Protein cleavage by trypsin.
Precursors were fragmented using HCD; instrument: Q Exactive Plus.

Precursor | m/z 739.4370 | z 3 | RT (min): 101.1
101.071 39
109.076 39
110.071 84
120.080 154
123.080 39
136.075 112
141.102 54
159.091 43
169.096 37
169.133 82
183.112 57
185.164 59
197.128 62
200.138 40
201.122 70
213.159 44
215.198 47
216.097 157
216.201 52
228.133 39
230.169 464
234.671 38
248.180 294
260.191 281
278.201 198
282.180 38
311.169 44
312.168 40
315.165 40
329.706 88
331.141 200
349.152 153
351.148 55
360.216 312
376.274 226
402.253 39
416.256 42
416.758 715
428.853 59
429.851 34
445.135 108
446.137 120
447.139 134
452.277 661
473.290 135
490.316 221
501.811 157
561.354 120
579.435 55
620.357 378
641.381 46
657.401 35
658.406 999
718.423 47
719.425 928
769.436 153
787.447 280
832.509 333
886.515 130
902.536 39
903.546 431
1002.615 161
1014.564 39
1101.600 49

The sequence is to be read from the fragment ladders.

Neutral precursor mass: 2215.289 Da, from m/z 739.4370 at charge 3+.

Series: y; read from: C-terminus; start: water plus a proton (19.018):
y1 376.274: +357.256 = K(+229.16)
y2 490.316: +114.042 = N
y3 561.354: +71.038 = A
y4 658.406: +97.052 = P
y5 787.447: +129.041 = E
y6 886.515: +99.068 = V
y7 1014.564: +128.049 = Q
y8 1101.600: +87.036 = S
From the last y ion to the whole peptide (MH+): 1114.70 = unidentified residues

For the b series, read from the N-terminus and start from a proton (1.007):
b2 402.253: +401.246 = possibly A + T, after taking off the terminal +229.16
b3 473.290: +71.037 = A
b4 620.357: +147.067 = F
b5 719.425: +99.068 = V
b6 832.509: +113.084 = L/I
b7 903.546: +71.037 = A
b8 1002.615: +99.069 = V

From b 1002.615, y 1101.600 and the neutral mass: 113.09 = L/I

These singly charged ions give only part of the sequence: [401.246 Da]AFVLAVLSQVEPANK[TMT6plex]. L = Leu or Ile.

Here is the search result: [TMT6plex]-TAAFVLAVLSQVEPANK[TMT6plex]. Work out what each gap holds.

The gap of 401.246 is [TMT6plex]-TA, calculated 401.248.
Whole peptide: calculated 2215.298 Da, measured 2215.289.

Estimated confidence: confident, 99%
Marked peaks:
- 658.406: y4
- 719.425: b5
- 230.169: cleaved tag
- 903.546: b7
- 620.357: b4
- 832.509: b6
- 787.447: y5
- 376.274: y1
- 490.316: y2
- 1002.615: b8
- 216.097: internal-SQ
- 120.080: imm. F
- 769.436: y5-H2O
- 473.290: b3
- 886.515: y6
- 561.354: y3
- 329.706: y4++
- 201.122: internal-LS
- 185.164: internal-VL-CO
- 183.112: internal-LS-H2O
- 141.102: internal-PA-CO
- 1101.600: y8
- 641.381: y4-NH3
- 213.159: internal-VL
- 200.138: internal-QV-CO
- 315.165: internal-SQV
- 228.133: internal-QV
- 1014.564: y7
- 101.071: imm. Q
- 402.253: b2
- 169.096: internal-PA